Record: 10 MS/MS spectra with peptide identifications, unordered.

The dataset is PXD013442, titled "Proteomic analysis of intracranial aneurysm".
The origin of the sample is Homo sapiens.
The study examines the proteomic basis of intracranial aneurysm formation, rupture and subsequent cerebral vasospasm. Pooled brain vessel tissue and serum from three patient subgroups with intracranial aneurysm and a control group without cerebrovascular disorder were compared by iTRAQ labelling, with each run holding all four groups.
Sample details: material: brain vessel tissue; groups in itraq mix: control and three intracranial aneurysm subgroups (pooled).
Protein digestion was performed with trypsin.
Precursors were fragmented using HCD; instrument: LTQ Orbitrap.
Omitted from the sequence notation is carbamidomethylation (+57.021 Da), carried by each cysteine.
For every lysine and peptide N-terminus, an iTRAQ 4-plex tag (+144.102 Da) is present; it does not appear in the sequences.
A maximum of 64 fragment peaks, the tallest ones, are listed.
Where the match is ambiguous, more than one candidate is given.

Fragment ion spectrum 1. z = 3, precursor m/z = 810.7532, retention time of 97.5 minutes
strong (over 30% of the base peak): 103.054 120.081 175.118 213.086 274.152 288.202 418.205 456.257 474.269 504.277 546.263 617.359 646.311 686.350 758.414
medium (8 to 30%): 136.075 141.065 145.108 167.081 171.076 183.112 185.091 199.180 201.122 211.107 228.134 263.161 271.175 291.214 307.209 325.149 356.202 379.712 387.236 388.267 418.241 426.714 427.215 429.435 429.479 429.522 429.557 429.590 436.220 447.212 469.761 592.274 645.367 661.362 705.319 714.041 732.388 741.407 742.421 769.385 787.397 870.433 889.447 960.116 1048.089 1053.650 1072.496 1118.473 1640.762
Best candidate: EISPDTTLLDLQNNDISELR
Estimated confidence: almost certain, 99%
Other candidates: n/a
Assignments:
mz,ion
175.12,y_1
288.20,y_2
504.28,y_4
617.36,y_5
732.39,y_6
274.15,b_1
387.24,b_2
474.27,b_3
686.35,b_5
787.40,b_6
271.18,y_2-NH3
456.26,b_3-H2O
769.39,b_6-H2O
870.43,b_7-H2O
145.11,whole tag

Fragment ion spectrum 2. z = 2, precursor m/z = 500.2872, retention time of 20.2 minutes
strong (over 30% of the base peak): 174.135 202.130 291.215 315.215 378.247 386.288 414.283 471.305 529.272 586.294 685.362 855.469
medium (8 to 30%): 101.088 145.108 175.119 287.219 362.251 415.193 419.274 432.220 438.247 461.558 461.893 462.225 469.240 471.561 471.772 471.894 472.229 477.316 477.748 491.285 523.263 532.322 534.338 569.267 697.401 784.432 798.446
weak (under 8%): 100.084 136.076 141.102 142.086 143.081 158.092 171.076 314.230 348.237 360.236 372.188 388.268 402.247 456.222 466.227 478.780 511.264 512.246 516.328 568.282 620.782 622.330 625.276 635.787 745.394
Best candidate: ASYGVSK
Estimated confidence: almost certain, 99%
Other candidates: n/a
Assignments:
mz,ion
291.22,y_1
378.25,y_2
477.32,y_3
534.34,y_4
697.40,y_5
784.43,y_6
523.26,b_4
622.33,b_5
360.24,y_2-H2O
516.33,y_4-H2O
438.25,a_3
491.29,precursor-H2O++
136.08,imm. Y
145.11,whole tag

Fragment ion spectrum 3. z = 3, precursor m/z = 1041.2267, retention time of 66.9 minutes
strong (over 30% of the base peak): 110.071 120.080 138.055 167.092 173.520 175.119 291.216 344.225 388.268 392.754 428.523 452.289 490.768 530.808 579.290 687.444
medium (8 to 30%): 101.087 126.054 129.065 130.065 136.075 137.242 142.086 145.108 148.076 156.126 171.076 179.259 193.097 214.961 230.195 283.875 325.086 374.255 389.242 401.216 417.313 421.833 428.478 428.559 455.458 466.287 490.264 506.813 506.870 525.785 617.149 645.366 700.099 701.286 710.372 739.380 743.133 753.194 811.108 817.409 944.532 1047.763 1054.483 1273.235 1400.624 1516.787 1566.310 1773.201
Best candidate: KVGNPFELDTQQGPQVDKEQFER
Estimated confidence: highly likely, 90%
Other candidates: n/a
Assignments:
mz,ion
175.12,y_1
579.29,y_4
490.77,y_6++
710.37,y_10++
417.31,b_1
687.44,b_4
344.23,b_4++
392.75,b_5++
466.29,b_6++
530.81,b_7++
120.08,imm. F
145.11,whole tag

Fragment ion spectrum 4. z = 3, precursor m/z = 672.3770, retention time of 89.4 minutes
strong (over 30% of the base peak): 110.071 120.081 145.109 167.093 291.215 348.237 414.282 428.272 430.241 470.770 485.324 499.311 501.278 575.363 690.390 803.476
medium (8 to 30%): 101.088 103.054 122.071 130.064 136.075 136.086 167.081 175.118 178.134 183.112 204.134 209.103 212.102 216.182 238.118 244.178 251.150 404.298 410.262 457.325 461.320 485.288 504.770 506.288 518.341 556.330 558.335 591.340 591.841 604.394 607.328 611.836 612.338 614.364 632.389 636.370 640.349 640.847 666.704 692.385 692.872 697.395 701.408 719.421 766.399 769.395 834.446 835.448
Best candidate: VFINLLDSYSSGNIGK
Estimated confidence: highly likely, 90%
Other candidates: n/a
Assignments:
mz,ion
291.22,y_1
348.24,y_2
461.32,y_3
575.36,y_4
632.39,y_5
719.42,y_6
244.18,b_1
558.34,y_4-NH3
701.41,y_6-H2O
216.18,a_1
666.70,precursor-NH3+++
120.08,imm. F
136.08,imm. Y
145.11,whole tag

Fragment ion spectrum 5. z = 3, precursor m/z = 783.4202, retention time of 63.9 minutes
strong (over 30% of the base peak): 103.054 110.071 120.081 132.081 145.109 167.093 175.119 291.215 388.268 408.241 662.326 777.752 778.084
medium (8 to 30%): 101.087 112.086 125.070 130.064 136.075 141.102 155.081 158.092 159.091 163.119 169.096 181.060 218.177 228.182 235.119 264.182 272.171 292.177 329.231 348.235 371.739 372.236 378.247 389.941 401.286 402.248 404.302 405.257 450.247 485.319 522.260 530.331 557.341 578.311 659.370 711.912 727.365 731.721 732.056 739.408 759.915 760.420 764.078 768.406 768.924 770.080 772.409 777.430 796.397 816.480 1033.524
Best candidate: FIFEDQIRPQDREELLR
Estimated confidence: almost certain, 99%
Other candidates: n/a
Assignments:
mz,ion
175.12,y_1
401.29,y_3
530.33,y_4
659.37,y_5
408.24,y_6++
578.31,y_9++
292.18,b_1
405.26,b_2
796.40,b_5
158.09,y_1-NH3
264.18,a_1
768.41,a_5
112.09,imm. R-NH3
120.08,imm. F
145.11,whole tag

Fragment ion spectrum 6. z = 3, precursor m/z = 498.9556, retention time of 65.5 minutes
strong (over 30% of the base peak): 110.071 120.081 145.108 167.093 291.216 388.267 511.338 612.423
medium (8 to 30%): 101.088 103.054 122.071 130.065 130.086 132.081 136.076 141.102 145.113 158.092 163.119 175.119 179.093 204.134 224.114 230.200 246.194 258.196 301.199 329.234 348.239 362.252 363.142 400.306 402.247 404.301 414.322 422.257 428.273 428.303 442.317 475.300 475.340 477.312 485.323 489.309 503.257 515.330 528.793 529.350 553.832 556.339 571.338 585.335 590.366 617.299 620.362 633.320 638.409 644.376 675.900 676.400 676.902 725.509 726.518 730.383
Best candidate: LGITHVLNAAEGR
Estimated confidence: almost certain, 99%
Other candidates: n/a
Assignments:
mz,ion
175.12,y_1
503.26,y_5
617.30,y_6
730.38,y_7
258.20,b_1
428.30,b_3
529.35,b_4
158.09,y_1-NH3
511.34,b_4-H2O
230.20,a_1
400.31,a_3
110.07,imm. H
145.11,whole tag

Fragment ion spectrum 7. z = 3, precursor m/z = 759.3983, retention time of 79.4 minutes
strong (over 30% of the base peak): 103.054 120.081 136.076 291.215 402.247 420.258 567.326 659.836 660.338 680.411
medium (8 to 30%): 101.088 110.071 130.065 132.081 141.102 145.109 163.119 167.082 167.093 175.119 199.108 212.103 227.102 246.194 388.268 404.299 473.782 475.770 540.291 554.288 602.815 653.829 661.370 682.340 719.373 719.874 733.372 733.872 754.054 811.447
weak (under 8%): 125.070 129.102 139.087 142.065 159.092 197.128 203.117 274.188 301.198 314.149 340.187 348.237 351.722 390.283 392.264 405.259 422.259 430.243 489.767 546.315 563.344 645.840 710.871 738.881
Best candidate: YVRPGGGFEPNFMLFEK
Estimated confidence: almost certain, 99%
Other candidates: n/a
Assignments:
mz,ion
291.22,y_1
420.26,y_2
567.33,y_3
680.41,y_4
811.45,y_5
563.34,b_3
489.77,b_8++
554.29,b_9++
602.82,b_10++
659.84,b_11++
733.37,b_12++
274.19,y_1-NH3
402.25,y_2-H2O
546.32,b_3-NH3
199.11,internal EP-CO
212.10,internal PN
227.10,internal EP
120.08,imm. F
136.08,imm. Y
145.11,whole tag
660.34,b_11++ M+1
733.87,b_12++ M+1

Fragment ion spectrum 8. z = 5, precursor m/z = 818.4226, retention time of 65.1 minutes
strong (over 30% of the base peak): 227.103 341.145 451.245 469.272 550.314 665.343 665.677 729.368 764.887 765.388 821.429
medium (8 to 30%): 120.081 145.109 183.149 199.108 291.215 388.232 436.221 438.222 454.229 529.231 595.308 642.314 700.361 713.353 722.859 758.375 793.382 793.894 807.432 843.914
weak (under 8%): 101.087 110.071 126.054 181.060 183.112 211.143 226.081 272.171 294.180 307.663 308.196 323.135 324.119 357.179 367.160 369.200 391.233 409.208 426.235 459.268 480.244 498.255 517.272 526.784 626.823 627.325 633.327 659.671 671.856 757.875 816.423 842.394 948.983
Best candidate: SHCIAEVEKDAIPENLPPLTADFAEDKDVCK
Estimated confidence: almost certain, 99%
Other candidates: n/a
Assignments:
mz,ion
291.22,y_1
451.25,y_2
550.31,y_3
665.34,y_4
469.27,y_5++
526.78,y_6++
626.82,y_8++
700.36,y_9++
757.88,y_10++
843.91,y_12++
948.98,y_14++
816.42,y_19+++
369.20,b_2
529.23,b_3
642.31,b_4
713.35,b_5
357.18,b_5++
842.39,b_6
671.86,b_9++
729.37,b_10++
764.89,b_11++
821.43,b_12++
183.15,internal IP-CO
199.11,internal PE-CO
211.14,internal IP
227.10,internal PE
308.20,internal LPP
323.14,internal PEN-H2O
341.15,internal PEN
388.23,internal KD
454.23,internal IPEN
459.27,internal KDA
498.26,internal PLTAD
517.27,internal EKD
595.31,internal PPLTAD
110.07,imm. H
120.08,imm. F
145.11,whole tag
627.33,y_8++ M+1
758.38,y_10++ M+1
765.39,b_11++ M+1

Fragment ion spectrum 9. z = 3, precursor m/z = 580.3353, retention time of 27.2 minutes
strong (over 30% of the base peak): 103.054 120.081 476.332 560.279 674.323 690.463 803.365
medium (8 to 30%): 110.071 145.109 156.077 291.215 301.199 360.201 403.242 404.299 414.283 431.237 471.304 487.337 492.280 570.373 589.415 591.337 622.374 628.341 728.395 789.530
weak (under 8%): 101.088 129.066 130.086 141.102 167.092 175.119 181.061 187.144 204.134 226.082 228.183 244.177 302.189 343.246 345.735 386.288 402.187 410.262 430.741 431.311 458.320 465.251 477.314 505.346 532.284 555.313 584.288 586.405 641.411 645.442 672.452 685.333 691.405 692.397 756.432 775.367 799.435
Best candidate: VVAGVANALAHKYH selected as M+1
Estimated confidence: highly likely, 90%
Other candidates: n/a
Assignments:
mz,ion
156.08,y_1
591.34,y_3
728.40,y_4
799.44,y_5
492.28,y_7++
244.18,b_1
343.25,b_2
414.28,b_3
471.30,b_4
570.37,b_5
641.41,b_6
386.29,a_3
110.07,imm. H
145.11,whole tag

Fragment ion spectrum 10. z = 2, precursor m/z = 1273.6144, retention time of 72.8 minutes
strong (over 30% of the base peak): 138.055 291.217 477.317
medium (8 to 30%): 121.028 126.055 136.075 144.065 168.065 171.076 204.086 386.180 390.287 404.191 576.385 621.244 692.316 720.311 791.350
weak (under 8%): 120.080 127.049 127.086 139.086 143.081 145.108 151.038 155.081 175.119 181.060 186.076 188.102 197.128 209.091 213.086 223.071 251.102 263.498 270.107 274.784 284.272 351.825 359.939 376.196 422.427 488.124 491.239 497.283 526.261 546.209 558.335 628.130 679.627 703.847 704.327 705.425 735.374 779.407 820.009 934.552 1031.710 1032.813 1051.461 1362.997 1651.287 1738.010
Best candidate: DGSCGVAYVVQEPGDYEVSVK
Estimated confidence: highly likely, 90%
Other candidates: n/a
Assignments:
mz,ion
291.22,y_1
390.29,y_2
477.32,y_3
576.39,y_4
705.43,y_5
404.19,b_3
621.24,b_5
720.31,b_6
791.35,b_7
386.18,b_3-H2O
546.21,b_4-H2O
376.20,a_3
692.32,a_6
270.11,internal PGD
136.08,imm. Y
145.11,whole tag